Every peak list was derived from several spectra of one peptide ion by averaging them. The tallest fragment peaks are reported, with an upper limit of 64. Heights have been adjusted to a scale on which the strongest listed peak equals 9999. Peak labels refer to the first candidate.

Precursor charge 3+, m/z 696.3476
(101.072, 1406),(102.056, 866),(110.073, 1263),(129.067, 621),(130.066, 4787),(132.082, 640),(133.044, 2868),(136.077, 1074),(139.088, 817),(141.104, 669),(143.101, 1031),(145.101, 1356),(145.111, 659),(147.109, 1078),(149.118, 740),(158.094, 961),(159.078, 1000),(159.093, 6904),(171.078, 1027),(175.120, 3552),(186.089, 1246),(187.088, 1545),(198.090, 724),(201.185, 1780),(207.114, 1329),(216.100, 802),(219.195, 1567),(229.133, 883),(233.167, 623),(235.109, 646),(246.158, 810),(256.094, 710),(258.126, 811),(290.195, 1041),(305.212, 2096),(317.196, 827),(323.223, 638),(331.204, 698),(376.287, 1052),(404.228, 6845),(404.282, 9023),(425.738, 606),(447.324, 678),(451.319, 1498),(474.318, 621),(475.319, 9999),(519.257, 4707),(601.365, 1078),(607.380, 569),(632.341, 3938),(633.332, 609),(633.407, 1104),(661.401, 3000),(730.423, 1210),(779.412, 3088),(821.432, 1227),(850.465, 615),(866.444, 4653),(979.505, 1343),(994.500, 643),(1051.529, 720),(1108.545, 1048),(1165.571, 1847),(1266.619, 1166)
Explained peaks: 175.120 = y1 +R, 246.158 = y2 +A, 317.196 = y3 +A, 404.228 = y4 +S, 519.257 = y5 +D, 632.341 = y6 +I, 779.412 = y7 +F, 866.444 = y8 +S, 994.500 = y9 +Q, 1051.529 = y10 +G, 1108.545 = y11 +G, 1165.571 = y12 +G, 1266.619 = y13 +T, 404.282 = b1 +[iTRAQ8plex]-V, 475.319 = b2 +A, 661.401 = b3 +W, 821.432 = b4 +C[Carbamidomethyl], 979.505 = b6 +TG, 158.094 = y1-NH3, 229.133 = y2-NH3, 376.287 = a1, 447.324 = a2, 633.407 = a3, 159.078 = internal TG, 186.089 = internal GQ, 198.090 = internal QS-H2O, 207.114 = internal SF-CO, 216.100 = internal QS, 235.109 = internal SF, 258.126 = internal AW, 101.072 = Imm-Q, 133.044 = Imm-C(cam), 159.093 = Imm-W, 305.212 = tag ion
Sequence: [iTRAQ8plex]-VAWC[Carbamidomethyl]TGGGQSFIDSAAR
Estimated probability: 0.99
Competing matches: none in contention
Mods: an iTRAQ 8-plex tag on the N-terminus and carbamidomethylation on C4
Chemical formula: C83[13C]7H139N26[15N]O28S
Backbone bonds with an ion: 16 of 16
Order not shown by the fragments: none

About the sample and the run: Sample: Escherichia coli. Frag. method: HCD.